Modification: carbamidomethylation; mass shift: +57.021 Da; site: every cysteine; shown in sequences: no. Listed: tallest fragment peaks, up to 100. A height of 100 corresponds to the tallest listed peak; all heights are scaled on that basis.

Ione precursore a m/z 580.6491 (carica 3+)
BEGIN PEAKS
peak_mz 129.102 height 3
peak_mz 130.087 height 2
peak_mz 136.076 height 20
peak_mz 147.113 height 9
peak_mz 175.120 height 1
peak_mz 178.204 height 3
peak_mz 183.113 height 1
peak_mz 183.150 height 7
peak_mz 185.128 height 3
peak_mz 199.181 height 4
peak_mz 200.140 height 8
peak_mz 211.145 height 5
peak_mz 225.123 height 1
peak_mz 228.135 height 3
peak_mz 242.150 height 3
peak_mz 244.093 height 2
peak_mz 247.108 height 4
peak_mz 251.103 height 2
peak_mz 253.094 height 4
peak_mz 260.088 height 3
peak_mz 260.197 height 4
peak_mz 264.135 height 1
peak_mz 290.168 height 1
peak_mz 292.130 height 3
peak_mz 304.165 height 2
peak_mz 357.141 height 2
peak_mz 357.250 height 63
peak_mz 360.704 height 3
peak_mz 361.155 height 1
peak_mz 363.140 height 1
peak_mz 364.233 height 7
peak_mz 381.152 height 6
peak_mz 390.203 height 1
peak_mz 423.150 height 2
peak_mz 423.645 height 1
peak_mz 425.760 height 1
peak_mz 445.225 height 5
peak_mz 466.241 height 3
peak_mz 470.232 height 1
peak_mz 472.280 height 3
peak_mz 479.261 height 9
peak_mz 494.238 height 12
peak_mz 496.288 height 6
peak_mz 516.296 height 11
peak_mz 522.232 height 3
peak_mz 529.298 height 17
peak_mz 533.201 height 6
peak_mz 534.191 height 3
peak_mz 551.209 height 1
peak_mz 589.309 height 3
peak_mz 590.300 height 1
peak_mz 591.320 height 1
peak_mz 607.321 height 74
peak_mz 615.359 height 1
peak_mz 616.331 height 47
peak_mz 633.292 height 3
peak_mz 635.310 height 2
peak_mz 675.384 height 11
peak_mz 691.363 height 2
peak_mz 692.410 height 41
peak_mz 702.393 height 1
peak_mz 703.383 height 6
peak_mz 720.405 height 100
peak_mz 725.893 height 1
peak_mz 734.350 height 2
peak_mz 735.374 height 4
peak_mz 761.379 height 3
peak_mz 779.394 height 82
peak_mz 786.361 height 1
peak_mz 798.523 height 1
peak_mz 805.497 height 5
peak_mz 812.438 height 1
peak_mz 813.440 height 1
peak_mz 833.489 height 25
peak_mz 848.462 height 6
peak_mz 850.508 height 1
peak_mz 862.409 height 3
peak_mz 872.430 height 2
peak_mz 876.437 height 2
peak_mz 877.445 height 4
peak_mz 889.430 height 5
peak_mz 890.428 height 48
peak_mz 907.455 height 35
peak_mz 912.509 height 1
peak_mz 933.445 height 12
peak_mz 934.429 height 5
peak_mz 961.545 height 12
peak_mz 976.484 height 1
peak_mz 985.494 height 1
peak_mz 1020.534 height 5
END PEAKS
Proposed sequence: LIHDQIIQYSGDPLK, 0.99
Elemental formula: C79H126N20O24; Error: +0.0 ppm; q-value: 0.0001; Taxon: Trichoplusia ni; Observed mass: 1738.925 Da; Order taken from the database: L1-H3
Fragment annotation:
ion	m/z
y1-18	129.102
y1-17	130.087
imm. Y	136.076
y1	147.113
int. PL-28	183.150
a2	199.181
int. PL	211.145
int. QI	242.150
int. DQ	244.093
int. YS	251.103
int. HD	253.094
int. SGD	260.088
y2	260.197
int. QY-28	264.135
int. QY	292.130
b5^2+	304.165
int. SGDP	357.141
y3	357.250
b6^2+	360.704
b3	364.233
int. HDQ	381.152
y7^2+	390.203
int. YSGD	423.150
y8-18^2+	445.225
y4	472.280
b4	479.261
int. IHDQ	494.238
y5	529.298
b5-18	589.309
b5-17	590.300
b5	607.321
y6	616.331
a6	692.410
b6-18	702.393
b6-17	703.383
b6	720.405
y7-18	761.379
y7	779.394
a7	805.497
b7	833.489
y8-17	890.428
y8	907.455
b8	961.545
y9	1020.534

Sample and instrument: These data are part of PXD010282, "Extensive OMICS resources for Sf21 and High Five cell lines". Species listed for the study: Spodoptera frugiperda and Trichoplusia ni. Enzyme: trypsin. Fragment m/z values are singly charged equivalents where a charge could be assigned, and as recorded otherwise.